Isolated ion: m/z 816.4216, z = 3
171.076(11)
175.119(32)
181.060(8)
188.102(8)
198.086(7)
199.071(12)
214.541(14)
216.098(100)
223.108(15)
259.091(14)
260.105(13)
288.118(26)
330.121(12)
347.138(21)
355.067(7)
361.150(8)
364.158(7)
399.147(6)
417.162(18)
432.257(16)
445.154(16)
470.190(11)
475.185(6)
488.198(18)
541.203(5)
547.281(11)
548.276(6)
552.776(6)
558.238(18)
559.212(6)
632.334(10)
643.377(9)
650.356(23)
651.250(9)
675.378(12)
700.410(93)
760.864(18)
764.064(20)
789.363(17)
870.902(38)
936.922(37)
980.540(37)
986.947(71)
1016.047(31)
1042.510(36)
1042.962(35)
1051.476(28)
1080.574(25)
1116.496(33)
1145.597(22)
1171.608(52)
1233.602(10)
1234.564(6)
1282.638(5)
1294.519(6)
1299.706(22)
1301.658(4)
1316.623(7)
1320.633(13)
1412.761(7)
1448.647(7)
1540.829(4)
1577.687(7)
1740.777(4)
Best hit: SAEEAYKQQIKEDNIGNQLLR [99%]
Elemental formula: C104H171N31O37
Mass error: -0.9 ppm
Bonds covered: 12 of 20
Protein match: NF-kappa-B-repressing factor (Nkrf, Q8BY02)
Location: 540-560
Organism: Mus musculus
Measured neutral mass: 2446.243 Da
Ion assignments: 175.12 y1, 288.12 b3, 399.15 b4-18, 417.16 b4, 470.19 b5-18, 488.20 b5, 643.38 y5, 650.36 y11^2+, 651.25 b6, 700.41 y6, 760.86 b13^2+, 980.54 y16^2+, 1016.05 y17^2+, 1080.57 y18^2+, 1171.61 y10, 1299.71 y11, 1412.76 y12, 1540.83 y13
Probable co-eluting peptide: TNMQTMYEQSEWGWKDREK [z=3] - 216.10 b2, 347.14 b3, 432.26 y3, 547.28 y4, 675.38 y5, 1233.60 y9, 1320.63 y10

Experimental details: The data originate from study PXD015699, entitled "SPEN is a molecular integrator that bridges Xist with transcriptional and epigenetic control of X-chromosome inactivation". The sample is from Mus musculus. Conditions of this sample: material: nuclear extract; extract: GFP-trap immunoprecipitate. Proteins were digested with trypsin. Spectra were acquired by HCD fragmentation; the instrument was Q Exactive HF-X.